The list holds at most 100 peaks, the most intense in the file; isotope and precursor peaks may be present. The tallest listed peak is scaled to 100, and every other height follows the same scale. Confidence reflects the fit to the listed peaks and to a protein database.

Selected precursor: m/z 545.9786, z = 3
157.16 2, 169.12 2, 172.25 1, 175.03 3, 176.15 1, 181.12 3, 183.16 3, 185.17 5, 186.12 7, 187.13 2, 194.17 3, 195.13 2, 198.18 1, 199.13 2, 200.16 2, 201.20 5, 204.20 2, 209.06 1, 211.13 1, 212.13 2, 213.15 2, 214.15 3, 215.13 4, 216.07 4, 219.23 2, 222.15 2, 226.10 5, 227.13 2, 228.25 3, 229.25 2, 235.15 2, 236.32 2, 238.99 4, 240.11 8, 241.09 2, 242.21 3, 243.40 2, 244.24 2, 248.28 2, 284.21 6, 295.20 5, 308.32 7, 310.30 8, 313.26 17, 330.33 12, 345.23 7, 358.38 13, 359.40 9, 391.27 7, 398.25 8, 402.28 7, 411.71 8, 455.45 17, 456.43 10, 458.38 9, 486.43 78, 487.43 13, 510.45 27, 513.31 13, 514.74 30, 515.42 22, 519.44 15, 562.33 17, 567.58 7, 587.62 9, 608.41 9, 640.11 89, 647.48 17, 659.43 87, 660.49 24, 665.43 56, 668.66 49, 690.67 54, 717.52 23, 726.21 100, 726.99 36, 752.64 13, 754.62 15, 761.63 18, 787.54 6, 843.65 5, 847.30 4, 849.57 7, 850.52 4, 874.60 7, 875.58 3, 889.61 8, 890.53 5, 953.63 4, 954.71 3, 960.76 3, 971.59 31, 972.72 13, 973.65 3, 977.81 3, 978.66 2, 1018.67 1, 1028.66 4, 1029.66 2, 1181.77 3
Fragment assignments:
  204.20 y(2)+
  228.25 b(4)++
  330.33 a(3)+ or y(7)++
  358.38 b(3)+
  455.45 b(4)+
  486.43 y(10)++
  562.33 y(6)+
  640.11 y(13)++
  647.48 b(6)-H2O+
  659.43 y(7)+
  660.49 y(7)+ M+1
  665.43 b(6)+
  690.67 y(14)++
  726.21 y(15)++
  787.54 y(8)+
  849.57 b(8)+
  850.52 b(8)+ M+1
  874.60 y(9)+
  875.58 y(9)+ M+1
  953.63 y(10)-H2O+
  954.71 y(10)-H2O+ M+1
  971.59 y(10)+
  972.72 y(10)+ M+1
  1181.77 y(12)+
Hits:
  K(cam)ATPPIPSKPPGGFGK, probability 50%
  (cam)-KATPPIPSKPPGGFGK, probability 40%
The site of the modification is ambiguous.
Protein match: SH3 and PX domain-containing protein 2A (SH3PXD2A, Q5TCZ1); Position in protein: 944-959; Taxon: Homo sapiens

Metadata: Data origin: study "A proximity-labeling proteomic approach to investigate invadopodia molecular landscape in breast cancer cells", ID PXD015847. The sample originates from Homo sapiens. Sample conditions: strain: MDA-MB-231; material: cells; extract: avidin pulldown of biotinylated proteins. The protease used was trypsin. The instrument used was LTQ Orbitrap Velos. The fragment scans are low resolution (about ±0.5 m/z).